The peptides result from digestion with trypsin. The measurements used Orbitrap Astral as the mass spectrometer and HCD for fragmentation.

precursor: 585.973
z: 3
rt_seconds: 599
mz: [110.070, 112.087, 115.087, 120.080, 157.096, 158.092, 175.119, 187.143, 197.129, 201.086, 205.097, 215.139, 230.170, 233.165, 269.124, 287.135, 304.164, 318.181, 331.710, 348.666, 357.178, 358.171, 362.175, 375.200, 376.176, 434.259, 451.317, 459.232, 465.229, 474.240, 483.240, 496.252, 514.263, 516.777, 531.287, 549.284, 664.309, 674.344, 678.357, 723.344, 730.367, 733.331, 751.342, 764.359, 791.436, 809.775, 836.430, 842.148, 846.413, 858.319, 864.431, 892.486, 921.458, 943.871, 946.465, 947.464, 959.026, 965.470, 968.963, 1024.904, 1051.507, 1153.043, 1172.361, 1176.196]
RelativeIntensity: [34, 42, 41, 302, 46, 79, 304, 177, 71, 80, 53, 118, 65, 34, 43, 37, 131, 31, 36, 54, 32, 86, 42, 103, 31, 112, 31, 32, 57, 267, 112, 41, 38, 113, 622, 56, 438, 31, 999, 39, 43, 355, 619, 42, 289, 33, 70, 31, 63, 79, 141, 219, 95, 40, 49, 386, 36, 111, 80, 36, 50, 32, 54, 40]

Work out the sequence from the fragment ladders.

Charge 3+ and m/z 585.973 put the neutral mass of the precursor at 1754.897 Da.

The y ladder begins at 19.018 (water plus a proton) and is read from the C-terminus:
y1 175.119: +156.101 = R
y2 304.164: +129.045 = E
y3 375.200: +71.036 = A
y(n) 531.287: +156.087 = a gap consistent with R, or G + V
y(n) 678.357: +147.070 = F
y(n) 791.436: +113.079 = L/I
y(n) 892.486: +101.050 = T
Delta mass, final y ion to intact peptide (MH+): 863.42 = a gap, left open

Reading from the N-terminal end, the b series starts at a proton (1.007):
b1 434.259: +433.252 = E with the terminal +304.21
b2 549.284: +115.025 = D
b3 664.309: +115.025 = D
b4 751.342: +87.033 = S
b5 864.431: +113.089 = L/I
b6 965.470: +101.039 = T

Partial sequence: (+304.21)-EDDSLTLF(156.087 Da)AER. L is written for L/I.

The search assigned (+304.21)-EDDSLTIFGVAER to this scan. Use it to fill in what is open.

GV weighs 156.090, for the gap of 156.087.
The whole peptide comes to 1754.901 Da, against 1754.897 measured.

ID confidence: secure
Ions assigned: 678.357: y(6)+; 531.287: y(5)+; 751.342: b(4)+; 664.309: b(3)+; 947.464: b(6)-H2O+; 733.331: b(4)-H2O+; 175.119: y(1)+; 120.080: immonium F; 791.436: y(7)+; 892.486: y(8)+; 187.143: int(LT-CO); 864.431: b(5)+; 304.164: y(2)+; 215.139: int(LT); 434.259: b(1)+; 965.470: b(6)+; 375.200: y(3)+; 358.171: y(3)-NH3+; 201.086: int(AE); 158.092: y(1)-NH3+; 197.129: int(LT-H2O); 836.430: a(5)+; 846.413: b(5)-H2O+; 549.284: b(2)+; 205.097: int(FG); 157.096: int(GV); 112.087: immonium R-NH3; 723.344: a(4)+; 514.263: y(5)-NH3+; 287.135: y(2)-NH3+; 357.178: int(GVAE); 318.181: int(IFG)